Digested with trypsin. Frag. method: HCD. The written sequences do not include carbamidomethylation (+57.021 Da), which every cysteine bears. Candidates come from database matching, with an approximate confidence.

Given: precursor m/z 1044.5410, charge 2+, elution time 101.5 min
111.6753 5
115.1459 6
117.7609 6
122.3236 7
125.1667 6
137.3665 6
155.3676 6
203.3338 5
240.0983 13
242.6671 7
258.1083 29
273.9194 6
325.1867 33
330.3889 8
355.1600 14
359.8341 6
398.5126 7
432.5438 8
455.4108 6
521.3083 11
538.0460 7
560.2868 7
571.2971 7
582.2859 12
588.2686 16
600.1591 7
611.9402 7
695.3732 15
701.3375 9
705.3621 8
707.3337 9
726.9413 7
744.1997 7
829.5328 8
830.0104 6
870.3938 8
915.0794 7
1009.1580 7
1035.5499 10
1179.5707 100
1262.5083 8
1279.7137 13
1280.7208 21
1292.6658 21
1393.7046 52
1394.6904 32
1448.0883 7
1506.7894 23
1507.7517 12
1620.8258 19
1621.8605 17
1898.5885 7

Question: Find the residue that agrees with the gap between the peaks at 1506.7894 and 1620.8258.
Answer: Observed 114.0364, residue mass 114.0429, matched to asparagine (N).

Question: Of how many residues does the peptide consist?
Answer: 17 residues.

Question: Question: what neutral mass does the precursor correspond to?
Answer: Multiplying (m/z − 1.00728) by 2 gives a neutral mass of 2087.067 Da.

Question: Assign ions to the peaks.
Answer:
y4	588.2686
y5 +I	701.3375
y9	1179.5707
y10 +L	1292.6658
y11 +T	1393.7046
y12 +I	1506.7894
y13 +N	1620.8258
b2 +(+42.01)-TN	258.1083
b3 +P	355.1600
b5 +LN	582.2859
b6 +I	695.3732
b2-H2O	240.0983
prec-H2O++	1035.5499
int(NPL)	325.1867

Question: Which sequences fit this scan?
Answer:
- (+42.01)-TNPLNITLPFSFIDYYK (prob. 99%)

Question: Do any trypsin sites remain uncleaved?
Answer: None.